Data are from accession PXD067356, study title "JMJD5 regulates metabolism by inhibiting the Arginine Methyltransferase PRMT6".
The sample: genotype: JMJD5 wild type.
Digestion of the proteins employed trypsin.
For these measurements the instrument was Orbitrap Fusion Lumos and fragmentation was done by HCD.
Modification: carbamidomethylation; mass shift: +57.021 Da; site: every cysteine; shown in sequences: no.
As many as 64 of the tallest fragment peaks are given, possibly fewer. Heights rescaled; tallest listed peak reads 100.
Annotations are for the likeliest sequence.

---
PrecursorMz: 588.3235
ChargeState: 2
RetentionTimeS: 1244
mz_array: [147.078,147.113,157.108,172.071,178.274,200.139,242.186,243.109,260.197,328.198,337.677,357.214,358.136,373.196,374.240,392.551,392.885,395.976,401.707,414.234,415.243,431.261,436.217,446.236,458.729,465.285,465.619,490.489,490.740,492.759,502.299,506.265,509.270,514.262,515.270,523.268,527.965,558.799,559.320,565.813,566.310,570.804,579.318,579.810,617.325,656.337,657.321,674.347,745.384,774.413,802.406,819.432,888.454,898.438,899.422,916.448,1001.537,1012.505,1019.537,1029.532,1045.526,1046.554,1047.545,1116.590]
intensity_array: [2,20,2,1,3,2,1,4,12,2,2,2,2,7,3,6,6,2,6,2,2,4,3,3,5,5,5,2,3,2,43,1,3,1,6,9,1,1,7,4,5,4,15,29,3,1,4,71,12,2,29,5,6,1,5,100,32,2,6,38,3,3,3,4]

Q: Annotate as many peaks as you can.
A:
147.113  y1
172.071  GN internal
242.186  y2-H2O
243.109  AGN internal
260.197  y2
337.677  b6++
357.214  y3-NH3
358.136  DAGN internal
373.196  b7++
374.240  y3
401.707  b8++
414.234  y4-NH3
431.261  y4
446.236  b4
458.729  b9++
502.299  y5
506.265  b10-H2O++
515.270  b10++
559.320  b5
579.318  precursor-H2O++
579.810  precursor-NH3++
617.325  y6
656.337  b6-H2O
657.321  b6-NH3
674.347  b6
745.384  b7
774.413  a8
802.406  b8
888.454  a9
898.438  b9-H2O
899.422  b9-NH3
916.448  b9
1001.537  a10
1012.505  b10-NH3
1019.537  y10
1029.532  b10

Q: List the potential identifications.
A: RSTTLDAGNIK, 0.99

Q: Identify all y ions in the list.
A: y1, y2, y3, y4, y5, y6 and y10.

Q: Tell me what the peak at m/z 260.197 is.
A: The peak at m/z 260.197 is the ion y2, which here means the last 2 residues (IK), charge 1+.

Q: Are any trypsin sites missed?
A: 1 (after R1).